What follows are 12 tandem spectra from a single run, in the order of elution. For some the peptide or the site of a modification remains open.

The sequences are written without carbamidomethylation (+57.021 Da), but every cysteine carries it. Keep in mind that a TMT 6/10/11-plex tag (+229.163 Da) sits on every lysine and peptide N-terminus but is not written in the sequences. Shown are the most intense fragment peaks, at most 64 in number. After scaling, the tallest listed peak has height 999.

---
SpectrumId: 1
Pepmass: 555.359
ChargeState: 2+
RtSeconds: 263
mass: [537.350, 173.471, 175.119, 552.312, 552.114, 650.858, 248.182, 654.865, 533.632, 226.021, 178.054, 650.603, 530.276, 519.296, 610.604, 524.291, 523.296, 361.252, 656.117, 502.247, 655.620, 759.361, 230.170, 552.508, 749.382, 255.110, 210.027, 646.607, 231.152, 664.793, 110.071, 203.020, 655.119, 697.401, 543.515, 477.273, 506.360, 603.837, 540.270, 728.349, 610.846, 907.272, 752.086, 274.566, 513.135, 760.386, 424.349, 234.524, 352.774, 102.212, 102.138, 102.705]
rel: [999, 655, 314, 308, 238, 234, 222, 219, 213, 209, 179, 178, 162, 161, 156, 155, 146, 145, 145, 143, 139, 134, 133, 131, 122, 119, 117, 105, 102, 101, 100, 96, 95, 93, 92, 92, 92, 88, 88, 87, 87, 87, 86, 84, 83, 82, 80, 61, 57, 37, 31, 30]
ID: unknown

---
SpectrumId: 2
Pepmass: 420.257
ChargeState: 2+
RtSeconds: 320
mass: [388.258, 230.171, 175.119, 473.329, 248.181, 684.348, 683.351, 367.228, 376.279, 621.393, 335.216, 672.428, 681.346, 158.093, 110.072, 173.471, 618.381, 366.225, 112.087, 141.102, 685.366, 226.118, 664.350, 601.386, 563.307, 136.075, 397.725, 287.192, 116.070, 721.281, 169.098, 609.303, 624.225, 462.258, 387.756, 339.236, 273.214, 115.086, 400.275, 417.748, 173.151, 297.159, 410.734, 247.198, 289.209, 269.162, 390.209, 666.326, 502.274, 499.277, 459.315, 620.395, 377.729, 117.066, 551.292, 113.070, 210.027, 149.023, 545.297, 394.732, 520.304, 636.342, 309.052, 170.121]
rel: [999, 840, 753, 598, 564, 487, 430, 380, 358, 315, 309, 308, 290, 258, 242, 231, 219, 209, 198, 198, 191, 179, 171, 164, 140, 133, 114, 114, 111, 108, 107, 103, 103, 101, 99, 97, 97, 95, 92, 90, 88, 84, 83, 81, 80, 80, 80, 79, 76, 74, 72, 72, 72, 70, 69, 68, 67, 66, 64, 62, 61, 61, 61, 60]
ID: unknown

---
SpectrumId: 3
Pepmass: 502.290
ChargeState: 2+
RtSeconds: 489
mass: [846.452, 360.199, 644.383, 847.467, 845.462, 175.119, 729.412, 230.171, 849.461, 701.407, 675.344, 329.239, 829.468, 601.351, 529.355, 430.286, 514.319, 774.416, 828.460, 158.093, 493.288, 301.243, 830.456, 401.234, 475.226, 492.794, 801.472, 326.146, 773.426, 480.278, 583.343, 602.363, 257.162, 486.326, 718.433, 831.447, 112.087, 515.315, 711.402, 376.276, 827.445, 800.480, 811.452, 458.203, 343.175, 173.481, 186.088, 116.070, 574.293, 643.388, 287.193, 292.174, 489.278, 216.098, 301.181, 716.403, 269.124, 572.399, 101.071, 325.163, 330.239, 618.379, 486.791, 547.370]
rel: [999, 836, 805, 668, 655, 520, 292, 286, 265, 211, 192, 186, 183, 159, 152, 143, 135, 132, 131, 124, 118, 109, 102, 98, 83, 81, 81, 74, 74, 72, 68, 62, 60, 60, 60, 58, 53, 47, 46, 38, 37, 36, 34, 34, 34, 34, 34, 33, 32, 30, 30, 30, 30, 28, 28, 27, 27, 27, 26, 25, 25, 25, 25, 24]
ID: no reliable match

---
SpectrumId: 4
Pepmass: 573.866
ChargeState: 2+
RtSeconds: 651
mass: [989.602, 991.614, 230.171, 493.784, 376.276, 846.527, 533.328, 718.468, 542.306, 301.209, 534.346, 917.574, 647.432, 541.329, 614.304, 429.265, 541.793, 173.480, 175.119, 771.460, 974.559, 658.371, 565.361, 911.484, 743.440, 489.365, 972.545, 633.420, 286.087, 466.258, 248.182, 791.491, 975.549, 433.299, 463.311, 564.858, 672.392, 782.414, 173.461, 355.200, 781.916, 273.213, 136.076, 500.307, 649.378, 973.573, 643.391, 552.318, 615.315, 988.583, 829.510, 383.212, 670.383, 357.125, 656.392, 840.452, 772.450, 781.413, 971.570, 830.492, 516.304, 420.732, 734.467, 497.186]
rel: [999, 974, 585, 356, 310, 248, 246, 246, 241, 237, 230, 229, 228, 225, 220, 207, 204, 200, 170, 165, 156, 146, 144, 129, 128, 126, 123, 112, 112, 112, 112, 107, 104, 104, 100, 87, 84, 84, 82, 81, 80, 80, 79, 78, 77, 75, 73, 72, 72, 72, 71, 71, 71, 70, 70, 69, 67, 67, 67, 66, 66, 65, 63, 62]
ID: AQAGTLK, probability 50%; else anything else, probability 50%
Identified fragments: 230.17 (tag ion) | 273.21 (a1+) | 301.21 (b1+) | 376.28 (y1+) | 429.27 (b2+) | 489.37 (y2+) | 500.31 (b3+) | 564.86 (precursor-H2O++) | 565.36 (precursor-NH3++) | 647.43 (y4+) | 658.37 (b5+) | 718.47 (y5+) | 771.46 (b6+) | 829.51 (y6-NH3+) | 846.53 (y6+)

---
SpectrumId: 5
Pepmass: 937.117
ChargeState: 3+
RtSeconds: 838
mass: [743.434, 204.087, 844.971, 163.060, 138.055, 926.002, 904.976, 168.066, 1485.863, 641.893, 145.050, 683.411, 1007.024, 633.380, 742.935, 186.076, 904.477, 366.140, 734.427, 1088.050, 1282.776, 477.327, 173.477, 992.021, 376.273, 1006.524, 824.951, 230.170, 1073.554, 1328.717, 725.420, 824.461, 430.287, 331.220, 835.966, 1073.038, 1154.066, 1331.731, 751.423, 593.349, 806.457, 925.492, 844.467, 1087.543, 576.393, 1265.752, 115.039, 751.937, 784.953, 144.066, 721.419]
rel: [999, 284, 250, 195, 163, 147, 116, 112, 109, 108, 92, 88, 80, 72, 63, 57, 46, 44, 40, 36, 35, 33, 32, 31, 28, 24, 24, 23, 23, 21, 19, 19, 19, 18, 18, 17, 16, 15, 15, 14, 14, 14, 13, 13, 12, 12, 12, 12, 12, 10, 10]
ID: no reliable match

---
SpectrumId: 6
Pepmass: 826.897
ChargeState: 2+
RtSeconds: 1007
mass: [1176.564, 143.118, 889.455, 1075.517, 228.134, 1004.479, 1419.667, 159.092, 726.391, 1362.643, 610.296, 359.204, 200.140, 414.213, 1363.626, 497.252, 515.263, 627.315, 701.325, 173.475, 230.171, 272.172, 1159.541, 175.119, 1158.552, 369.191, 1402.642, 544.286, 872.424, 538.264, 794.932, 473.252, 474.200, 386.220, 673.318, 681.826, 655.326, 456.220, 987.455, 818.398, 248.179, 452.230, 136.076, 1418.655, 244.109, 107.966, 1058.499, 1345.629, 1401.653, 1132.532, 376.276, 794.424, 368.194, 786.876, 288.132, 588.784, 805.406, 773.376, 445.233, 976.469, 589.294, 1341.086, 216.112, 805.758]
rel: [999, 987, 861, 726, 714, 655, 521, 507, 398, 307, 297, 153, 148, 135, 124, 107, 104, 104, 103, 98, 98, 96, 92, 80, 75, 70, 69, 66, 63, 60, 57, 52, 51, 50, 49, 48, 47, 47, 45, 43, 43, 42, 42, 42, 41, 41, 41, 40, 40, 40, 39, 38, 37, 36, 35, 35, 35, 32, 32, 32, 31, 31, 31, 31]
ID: no reliable match

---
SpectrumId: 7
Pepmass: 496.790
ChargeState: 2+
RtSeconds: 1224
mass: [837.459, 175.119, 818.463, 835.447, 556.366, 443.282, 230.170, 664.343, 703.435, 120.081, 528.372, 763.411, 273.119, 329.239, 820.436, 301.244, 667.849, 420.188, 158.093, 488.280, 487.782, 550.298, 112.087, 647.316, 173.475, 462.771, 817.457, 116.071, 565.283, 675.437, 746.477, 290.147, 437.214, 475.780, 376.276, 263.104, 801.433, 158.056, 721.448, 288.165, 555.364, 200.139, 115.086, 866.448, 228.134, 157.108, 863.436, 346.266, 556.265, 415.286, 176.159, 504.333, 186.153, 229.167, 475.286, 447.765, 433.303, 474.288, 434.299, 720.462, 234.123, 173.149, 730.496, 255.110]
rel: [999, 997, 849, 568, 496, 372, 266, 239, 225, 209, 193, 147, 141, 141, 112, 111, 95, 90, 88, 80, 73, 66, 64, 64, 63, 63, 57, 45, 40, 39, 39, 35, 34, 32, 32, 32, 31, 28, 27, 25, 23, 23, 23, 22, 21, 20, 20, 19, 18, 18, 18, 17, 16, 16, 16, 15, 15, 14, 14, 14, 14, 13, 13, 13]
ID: no confident match

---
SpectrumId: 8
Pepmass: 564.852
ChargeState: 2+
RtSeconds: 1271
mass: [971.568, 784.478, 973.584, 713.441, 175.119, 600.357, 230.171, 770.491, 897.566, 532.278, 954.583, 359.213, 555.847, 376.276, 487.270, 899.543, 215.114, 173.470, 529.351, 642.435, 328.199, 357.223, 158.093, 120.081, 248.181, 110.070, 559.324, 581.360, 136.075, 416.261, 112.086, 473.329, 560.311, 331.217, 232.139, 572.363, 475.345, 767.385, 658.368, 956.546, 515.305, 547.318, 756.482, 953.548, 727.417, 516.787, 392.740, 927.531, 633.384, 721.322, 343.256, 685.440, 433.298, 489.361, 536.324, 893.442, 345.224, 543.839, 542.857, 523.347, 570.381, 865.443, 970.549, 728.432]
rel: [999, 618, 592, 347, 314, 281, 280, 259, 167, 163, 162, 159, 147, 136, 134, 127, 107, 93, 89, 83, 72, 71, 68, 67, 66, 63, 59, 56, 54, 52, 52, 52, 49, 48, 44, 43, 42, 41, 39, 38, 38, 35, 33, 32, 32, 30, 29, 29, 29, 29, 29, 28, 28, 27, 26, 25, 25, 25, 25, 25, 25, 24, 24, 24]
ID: EQLLAIGR, probability 98%
Identified fragments: 112.09 (immonium R-NH3) | 158.09 (y1-NH3+) | 175.12 (y1+) | 215.11 (y2-NH3+) | 230.17 (tag ion) | 232.14 (y2+) | 328.20 (y3-NH3+) | 331.22 (a1+) | 345.22 (y3+) | 359.21 (b1+) | 416.26 (y4+) | 487.27 (b2+) | 529.35 (y5+) | 555.85 (precursor-H2O++) | 572.36 (a3+) | 600.36 (b3+) | 642.44 (y6+) | 713.44 (b4+) | 756.48 (a5+) | 770.49 (y7+) | 784.48 (b5+) | 897.57 (b6+) | 954.58 (b7+)

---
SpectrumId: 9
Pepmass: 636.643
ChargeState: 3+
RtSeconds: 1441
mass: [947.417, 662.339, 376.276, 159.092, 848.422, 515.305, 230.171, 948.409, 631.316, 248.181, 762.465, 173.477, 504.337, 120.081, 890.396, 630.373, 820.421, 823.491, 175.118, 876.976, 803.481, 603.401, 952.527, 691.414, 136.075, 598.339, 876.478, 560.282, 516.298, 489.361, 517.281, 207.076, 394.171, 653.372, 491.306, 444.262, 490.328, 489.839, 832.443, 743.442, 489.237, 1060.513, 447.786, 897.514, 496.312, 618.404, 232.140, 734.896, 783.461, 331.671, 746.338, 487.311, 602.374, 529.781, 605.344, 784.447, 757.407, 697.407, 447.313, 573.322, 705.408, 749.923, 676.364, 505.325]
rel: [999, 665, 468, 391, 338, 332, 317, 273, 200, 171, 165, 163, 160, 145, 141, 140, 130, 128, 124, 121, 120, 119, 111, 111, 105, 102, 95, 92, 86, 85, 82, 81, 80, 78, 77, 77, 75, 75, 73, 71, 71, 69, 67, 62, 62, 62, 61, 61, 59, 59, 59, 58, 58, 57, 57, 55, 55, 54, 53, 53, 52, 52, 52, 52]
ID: DVAM[+15.9949]WLGGSDAAQEGR, probability 99%
Identified fragments: 159.09 (immonium W) | 175.12 (y1+) | 230.17 (tag ion) | 232.14 (y2+) | 444.26 (b2+) | 487.31 (a3+) | 489.24 (y4+) | 515.31 (b3+) | 560.28 (y5+) | 598.34 (b4-CH4SO+) | 631.32 (y6+) | 662.34 (b4+) | 746.34 (y7+) | 820.42 (a5+) | 848.42 (b5+) | 890.40 (y9+) | 947.42 (y10+) | 1060.51 (y11+)

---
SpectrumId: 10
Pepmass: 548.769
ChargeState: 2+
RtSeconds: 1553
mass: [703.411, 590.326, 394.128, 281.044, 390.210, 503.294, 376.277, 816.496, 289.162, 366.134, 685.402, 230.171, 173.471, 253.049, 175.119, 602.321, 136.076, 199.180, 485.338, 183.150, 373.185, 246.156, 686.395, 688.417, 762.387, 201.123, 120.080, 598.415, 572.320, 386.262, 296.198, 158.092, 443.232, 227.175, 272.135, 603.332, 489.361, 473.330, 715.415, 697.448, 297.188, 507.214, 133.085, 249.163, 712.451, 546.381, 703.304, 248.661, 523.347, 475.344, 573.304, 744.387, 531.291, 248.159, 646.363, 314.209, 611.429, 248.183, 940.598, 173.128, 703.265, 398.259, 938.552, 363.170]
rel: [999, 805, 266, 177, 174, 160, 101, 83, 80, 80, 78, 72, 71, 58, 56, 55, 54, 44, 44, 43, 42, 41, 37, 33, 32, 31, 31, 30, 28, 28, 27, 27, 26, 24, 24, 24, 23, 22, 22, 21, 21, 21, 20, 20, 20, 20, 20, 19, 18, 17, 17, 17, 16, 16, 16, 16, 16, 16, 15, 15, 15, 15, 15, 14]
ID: unassigned

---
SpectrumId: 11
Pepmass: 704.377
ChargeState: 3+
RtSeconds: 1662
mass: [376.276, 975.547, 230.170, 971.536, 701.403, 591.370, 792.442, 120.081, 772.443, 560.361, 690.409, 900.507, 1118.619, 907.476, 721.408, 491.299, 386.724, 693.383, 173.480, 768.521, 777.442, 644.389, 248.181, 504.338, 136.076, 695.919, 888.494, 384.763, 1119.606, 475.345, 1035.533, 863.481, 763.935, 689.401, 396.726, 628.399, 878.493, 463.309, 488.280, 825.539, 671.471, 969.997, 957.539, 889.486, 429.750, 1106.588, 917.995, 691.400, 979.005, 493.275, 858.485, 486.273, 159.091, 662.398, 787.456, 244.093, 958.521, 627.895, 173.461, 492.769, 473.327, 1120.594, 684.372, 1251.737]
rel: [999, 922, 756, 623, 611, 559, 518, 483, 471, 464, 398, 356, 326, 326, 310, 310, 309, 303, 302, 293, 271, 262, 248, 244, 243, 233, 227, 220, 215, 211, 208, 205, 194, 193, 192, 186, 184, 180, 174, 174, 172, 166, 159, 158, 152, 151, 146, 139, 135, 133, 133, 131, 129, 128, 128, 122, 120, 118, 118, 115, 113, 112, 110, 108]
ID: none found

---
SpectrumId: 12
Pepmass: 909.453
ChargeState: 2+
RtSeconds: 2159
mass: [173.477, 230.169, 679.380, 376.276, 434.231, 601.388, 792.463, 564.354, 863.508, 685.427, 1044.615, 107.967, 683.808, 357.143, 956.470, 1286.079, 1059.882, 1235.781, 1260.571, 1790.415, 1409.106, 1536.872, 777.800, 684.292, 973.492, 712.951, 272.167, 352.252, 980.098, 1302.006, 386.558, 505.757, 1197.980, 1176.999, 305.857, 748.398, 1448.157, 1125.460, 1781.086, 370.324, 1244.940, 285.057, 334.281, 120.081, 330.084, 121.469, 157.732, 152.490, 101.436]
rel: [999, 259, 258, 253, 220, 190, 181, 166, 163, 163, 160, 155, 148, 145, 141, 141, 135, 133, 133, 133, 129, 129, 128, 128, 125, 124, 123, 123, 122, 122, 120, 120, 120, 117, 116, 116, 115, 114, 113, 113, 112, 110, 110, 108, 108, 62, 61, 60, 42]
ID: no peptide assigned

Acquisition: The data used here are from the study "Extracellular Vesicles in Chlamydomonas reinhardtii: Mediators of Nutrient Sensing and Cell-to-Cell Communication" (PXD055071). Sample: Chlamydomonas reinhardtii. Recorded for this sample: material: extracellular vesicles from culture medium. Enzyme: trypsin. Acquisition details: instrument Orbitrap Fusion, fragmentation HCD.